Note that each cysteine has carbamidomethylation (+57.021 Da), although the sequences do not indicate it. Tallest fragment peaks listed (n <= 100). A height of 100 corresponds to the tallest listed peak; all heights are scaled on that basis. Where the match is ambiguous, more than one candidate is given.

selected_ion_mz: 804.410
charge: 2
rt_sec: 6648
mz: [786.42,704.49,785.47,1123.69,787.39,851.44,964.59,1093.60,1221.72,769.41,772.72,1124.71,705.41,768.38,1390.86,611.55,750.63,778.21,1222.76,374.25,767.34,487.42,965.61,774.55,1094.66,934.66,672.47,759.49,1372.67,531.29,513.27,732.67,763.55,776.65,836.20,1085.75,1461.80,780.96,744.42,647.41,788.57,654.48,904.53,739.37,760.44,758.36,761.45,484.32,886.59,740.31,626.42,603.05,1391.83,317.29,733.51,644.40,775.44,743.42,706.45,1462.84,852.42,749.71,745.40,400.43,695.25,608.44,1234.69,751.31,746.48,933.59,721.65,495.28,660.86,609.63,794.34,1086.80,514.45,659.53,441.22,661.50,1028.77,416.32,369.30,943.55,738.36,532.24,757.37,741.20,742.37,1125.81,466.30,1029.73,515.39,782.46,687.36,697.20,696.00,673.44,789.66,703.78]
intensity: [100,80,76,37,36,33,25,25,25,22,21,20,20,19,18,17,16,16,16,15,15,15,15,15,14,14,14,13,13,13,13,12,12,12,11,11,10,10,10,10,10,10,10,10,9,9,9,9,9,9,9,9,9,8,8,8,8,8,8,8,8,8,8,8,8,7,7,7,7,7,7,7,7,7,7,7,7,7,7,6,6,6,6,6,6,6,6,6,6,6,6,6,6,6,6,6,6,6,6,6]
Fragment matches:
* 317.29 = y3
* 369.30 = b4-H2O
* 374.25 = y4
* 487.42 = y5
* 515.39 = b5
* 611.55 = y11++
* 626.42 = b6-H2O
* 644.40 = b6
* 647.41 = y6
* 687.36 = y7-NH3
* 704.49 = y7
* 705.41 = y7 M+1
* 757.37 = b7
* 851.44 = y8
* 852.42 = y8 M+1
* 886.59 = b8-H2O
* 904.53 = b8
* 933.59 = a9
* 943.55 = b9-H2O
* 964.59 = y9
* 965.61 = y9 M+1
* 1093.60 = y10
* 1094.66 = y10 M+1
* 1221.72 = y11
* 1222.76 = y11 M+1
* 1234.69 = b11
* 1372.67 = b13-H2O
* 1461.80 = b14
* 1462.84 = b14 M+1
Proposed sequence: SISVQELM(ox)GCLGVAK
Confidence: 99%
Next best: none in contention
Molecular formula: C67H118N18O23S2
Bonds covered: 10 of 14
Order not fixed by the main ion series: S1-V4, V13-A14

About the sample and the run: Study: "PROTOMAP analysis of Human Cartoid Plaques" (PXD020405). Species: Homo sapiens. The sample: material: carotid atherosclerotic plaque tissue; clinical group: carotid atherosclerosis; method: SDS-PAGE in-gel tryptic digest, label-free LC-MS/MS; fraction: gel band 15. The digest was prepared with trypsin. Ions fragmented via CID. MS2 resolution: low (0.5 m/z tolerance).